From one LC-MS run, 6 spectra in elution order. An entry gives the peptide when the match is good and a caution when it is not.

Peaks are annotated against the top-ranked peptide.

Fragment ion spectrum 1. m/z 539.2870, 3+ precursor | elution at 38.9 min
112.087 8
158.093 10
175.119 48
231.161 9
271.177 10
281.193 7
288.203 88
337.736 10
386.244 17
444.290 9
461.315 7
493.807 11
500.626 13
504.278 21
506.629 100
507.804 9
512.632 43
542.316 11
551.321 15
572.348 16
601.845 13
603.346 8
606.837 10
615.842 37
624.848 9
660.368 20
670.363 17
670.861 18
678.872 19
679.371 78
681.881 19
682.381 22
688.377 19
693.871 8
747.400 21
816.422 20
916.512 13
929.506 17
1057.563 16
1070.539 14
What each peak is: 112.087 -> imm(R-NH3) | 158.093 -> y1-NH3 | 175.119 -> y1 | 231.161 -> b1^2 | 271.177 -> y2-NH3 | 288.203 -> y2 | 386.244 -> b4-H3PO4^2 | 461.315 -> b1 | 504.278 -> y4 | 506.629 -> parent-H3PO4^3 | 507.804 -> b7-H3PO4^2 | 551.321 -> b8-H3PO4^2 | 572.348 -> b2-NH3 | 603.346 -> y5 | 615.842 -> b9-H3PO4^2 | 660.368 -> y6 | 747.400 -> y7 | 816.422 -> y8-H3PO4 | 929.506 -> y9-H3PO4 | 1057.563 -> y10-H3PO4
Likeliest peptide: [TMTpro]-RQLS[Phospho]SGVSEIR [99%]

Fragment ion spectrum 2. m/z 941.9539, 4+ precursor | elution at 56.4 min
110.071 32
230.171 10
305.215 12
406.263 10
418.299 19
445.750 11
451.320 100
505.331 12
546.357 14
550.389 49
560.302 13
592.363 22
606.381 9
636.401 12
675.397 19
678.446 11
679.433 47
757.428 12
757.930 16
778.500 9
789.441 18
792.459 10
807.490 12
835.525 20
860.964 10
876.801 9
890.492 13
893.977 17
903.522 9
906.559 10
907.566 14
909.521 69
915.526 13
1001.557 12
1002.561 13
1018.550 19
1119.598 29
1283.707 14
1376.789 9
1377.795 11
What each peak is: 305.215 -> whole tag | 418.299 -> b1 | 451.320 -> y1 | 546.357 -> b2 | 550.389 -> y2 | 675.397 -> b3 | 679.433 -> y3 | 778.500 -> y4 | 789.441 -> b4 | 835.525 -> y5 | 890.492 -> b5 | 1018.550 -> b6 | 1119.598 -> b7
Likeliest peptide: [TMTpro]-IQENTQTPTVQEES[Phospho]EEEEVDETGVEVK[TMTpro] [40%] or [TMTpro]-IQENTQTPT[Phospho]VQEESEEEEVDETGVEVK[TMTpro] [30%] or [TMTpro]-IQENTQTPTVQEESEEEEVDET[Phospho]GVEVK[TMTpro] [15%]
The fragments leave the site open.

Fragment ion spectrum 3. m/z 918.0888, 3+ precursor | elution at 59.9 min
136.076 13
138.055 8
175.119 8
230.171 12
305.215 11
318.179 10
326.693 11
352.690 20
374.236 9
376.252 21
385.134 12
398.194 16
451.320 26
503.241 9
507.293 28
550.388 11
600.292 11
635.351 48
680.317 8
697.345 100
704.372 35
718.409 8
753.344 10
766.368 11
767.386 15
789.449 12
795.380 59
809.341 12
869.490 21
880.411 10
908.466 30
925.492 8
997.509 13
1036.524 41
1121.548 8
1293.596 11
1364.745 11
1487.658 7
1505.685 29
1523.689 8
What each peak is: 175.119 -> y1 | 305.215 -> whole tag | 376.252 -> b1 | 385.134 -> internal PN[Deamidated]GD | 503.241 -> y4 | 507.293 -> b2 | 600.292 -> y5 | 635.351 -> b3 | 680.317 -> y6-NH3 | 697.345 -> y6 | 753.344 -> y14-H3PO4^2 | 766.368 -> y7-H3PO4 | 767.386 -> a4 | 795.380 -> b4 | 880.411 -> y8-H3PO4 | 908.466 -> b5 | 1036.524 -> b6 | 1121.548 -> y10-H3PO4 | 1293.596 -> y12-H3PO4 | 1505.685 -> y14-H3PO4
Likeliest peptide: [TMTpro]-AMQC[Carbamidomethyl]IQIPN[Deamidated]GDLQNS[Phospho]PPPAC[Carbamidomethyl]R [90%]

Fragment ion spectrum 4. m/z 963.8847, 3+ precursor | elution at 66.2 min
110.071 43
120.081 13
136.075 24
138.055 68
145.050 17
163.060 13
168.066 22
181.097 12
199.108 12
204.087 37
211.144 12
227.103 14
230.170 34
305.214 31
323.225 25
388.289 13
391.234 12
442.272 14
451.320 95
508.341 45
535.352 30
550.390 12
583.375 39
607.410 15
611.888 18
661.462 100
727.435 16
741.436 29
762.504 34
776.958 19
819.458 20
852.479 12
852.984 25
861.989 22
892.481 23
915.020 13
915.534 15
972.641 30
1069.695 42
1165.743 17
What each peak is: 181.097 -> internal TP-H2O | 199.108 -> internal TP | 211.144 -> internal PL | 305.214 -> whole tag | 451.320 -> y1 | 535.352 -> y7^2 | 583.375 -> b5^2 | 611.888 -> b6^2 | 661.462 -> y3 | 741.436 -> b8^2 | 762.504 -> y4 | 776.958 -> b9^2 | 861.989 -> b11-H3PO4^2 | 972.641 -> y6 | 1069.695 -> y7 | 1165.743 -> b5
Likeliest peptide: [TMTpro]-K[TMTpro]LTVN[Deamidated]GVC[Carbamidomethyl]AS[Phospho]TPPLTPIK[TMTpro] [70%] or something else [30%]

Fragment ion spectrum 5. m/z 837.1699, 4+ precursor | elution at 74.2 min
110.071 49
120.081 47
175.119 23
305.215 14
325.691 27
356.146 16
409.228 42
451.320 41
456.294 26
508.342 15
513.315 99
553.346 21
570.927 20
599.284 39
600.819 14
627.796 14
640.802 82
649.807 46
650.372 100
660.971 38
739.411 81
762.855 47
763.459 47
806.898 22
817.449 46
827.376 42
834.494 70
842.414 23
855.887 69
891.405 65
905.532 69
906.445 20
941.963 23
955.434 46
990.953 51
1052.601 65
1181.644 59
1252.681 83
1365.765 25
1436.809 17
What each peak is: 110.071 -> imm(H) | 120.081 -> imm(F) | 175.119 -> y1 | 305.215 -> whole tag | 325.691 -> y6^2 | 356.146 -> internal PEE | 409.228 -> b5-H3PO4^2 | 456.294 -> y4 | 513.315 -> y5 | 599.284 -> b8^2 | 600.819 -> b9-H3PO4^2 | 640.802 -> b9-H2O^2 | 649.807 -> b9^2 | 650.372 -> y6 | 762.855 -> b11^2 | 763.459 -> y7 | 806.898 -> b13-H3PO4^2 | 817.449 -> b5-H3PO4 | 827.376 -> b12^2 | 834.494 -> y8 | 842.414 -> b14-H3PO4^2 | 855.887 -> b13^2 | 891.405 -> b14^2 | 905.532 -> y9 | 906.445 -> b15-H3PO4^2 | 941.963 -> b16-H3PO4^2 | 955.434 -> b15^2 | 990.953 -> b16^2 | 1052.601 -> y10 | 1181.644 -> y11 | 1252.681 -> y12 | 1365.765 -> y13 | 1436.809 -> y14
Likeliest peptide: [TMTpro]-AERSS[Phospho]PGQTPEEGAQALAEFAALHGPALR [85%] or [TMTpro]-AERS[Phospho]SPGQTPEEGAQALAEFAALHGPALR [15%]
The fragments leave the site open.

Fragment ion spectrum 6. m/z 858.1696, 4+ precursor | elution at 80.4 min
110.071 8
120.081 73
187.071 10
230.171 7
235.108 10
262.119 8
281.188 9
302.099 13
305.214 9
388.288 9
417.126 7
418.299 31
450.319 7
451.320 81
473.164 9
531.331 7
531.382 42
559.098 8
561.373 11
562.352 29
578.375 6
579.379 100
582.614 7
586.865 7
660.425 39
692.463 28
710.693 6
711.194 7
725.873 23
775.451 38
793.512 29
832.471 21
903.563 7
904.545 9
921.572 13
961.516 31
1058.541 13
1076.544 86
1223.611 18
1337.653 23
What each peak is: 120.081 -> imm(F) | 187.071 -> internal GE | 262.119 -> internal FN | 302.099 -> internal EDG | 305.214 -> whole tag | 417.126 -> internal DGED | 418.299 -> b1 | 451.320 -> y1 | 531.382 -> b2 | 562.352 -> y2-NH3 | 579.379 -> y2 | 660.425 -> b3 | 692.463 -> y3 | 775.451 -> b4 | 793.512 -> y4 | 832.471 -> b5 | 903.563 -> y5-H2O | 904.545 -> y5-NH3 | 921.572 -> y5 | 961.516 -> b6 | 1058.541 -> b7-H2O | 1076.544 -> b7 | 1223.611 -> b8 | 1337.653 -> b9
Likeliest peptide: [TMTpro]-LLEDGEDFNLGDALDS[Phospho]SNSMQTIQK[TMTpro] selected as M+1 [35%] or [TMTpro]-LLEDGEDFNLGDALDSS[Phospho]NSMQTIQK[TMTpro] selected as M+1 [35%] or [TMTpro]-LLEDGEDFNLGDALDSSNS[Phospho]MQTIQK[TMTpro] selected as M+1 [30%]
The fragments leave the site open.

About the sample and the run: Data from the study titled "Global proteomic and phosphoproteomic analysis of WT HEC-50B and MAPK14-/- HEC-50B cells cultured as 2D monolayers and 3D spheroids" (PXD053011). organism=Homo sapiens. Sample conditions: strain: HEC-50B; material: cells; time: 12 days culture; extract: phosphopeptides (Fe-NTA enrichment); mixed conditions: wild type and MAPK14 knockout, 2D monolayer and 3D spheroid; fraction: 3. Digested with trypsin. Data were collected with HCD fragmentation on Orbitrap Exploris 480.